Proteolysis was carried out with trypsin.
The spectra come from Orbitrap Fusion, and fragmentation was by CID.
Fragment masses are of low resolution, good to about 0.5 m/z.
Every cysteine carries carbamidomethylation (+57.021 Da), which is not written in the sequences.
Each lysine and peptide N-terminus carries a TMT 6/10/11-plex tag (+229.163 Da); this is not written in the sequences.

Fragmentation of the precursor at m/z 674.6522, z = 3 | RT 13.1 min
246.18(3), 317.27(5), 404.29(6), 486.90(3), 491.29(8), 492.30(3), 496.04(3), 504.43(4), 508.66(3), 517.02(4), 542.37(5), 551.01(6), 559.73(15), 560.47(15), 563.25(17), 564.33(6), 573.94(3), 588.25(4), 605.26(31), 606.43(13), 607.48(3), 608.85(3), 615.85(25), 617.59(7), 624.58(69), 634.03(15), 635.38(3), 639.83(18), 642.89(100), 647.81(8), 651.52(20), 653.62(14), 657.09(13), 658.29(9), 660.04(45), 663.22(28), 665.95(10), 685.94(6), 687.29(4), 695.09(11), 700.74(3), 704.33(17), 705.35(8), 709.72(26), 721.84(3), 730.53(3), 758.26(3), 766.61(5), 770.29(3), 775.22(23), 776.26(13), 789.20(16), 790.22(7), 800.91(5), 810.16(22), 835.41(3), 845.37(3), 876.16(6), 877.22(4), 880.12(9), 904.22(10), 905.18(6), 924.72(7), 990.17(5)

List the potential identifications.
M[+15.9949]ADPESNQEAVNSSAAR
How sure: 99%

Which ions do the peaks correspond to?
y5 491.29
y6 605.26
y7 704.33
y8 775.22
y9 904.22
y11++ 573.94
b3 563.25
b5 789.20
b6 876.16
b7 990.17
b8++ 559.73
b9++ 624.58
b11++ 709.72
b13++ 810.16
b4 or b10++ 660.04
y5 isotope 492.30
b3 isotope 564.33
y6 isotope 606.43
y7 isotope 705.35
y8 isotope 776.26
b5 isotope 790.22
b6 isotope 877.22
y9 isotope 905.18

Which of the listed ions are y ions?
y5, y6, y7, y8, y9 and y11.

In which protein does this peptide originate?
E3 ubiquitin-protein ligase TRIP12 (TRIP12, Q14669), residues 356 to 372.

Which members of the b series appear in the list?
b3, b5, b6, b7, b8, b9, b11 and b13.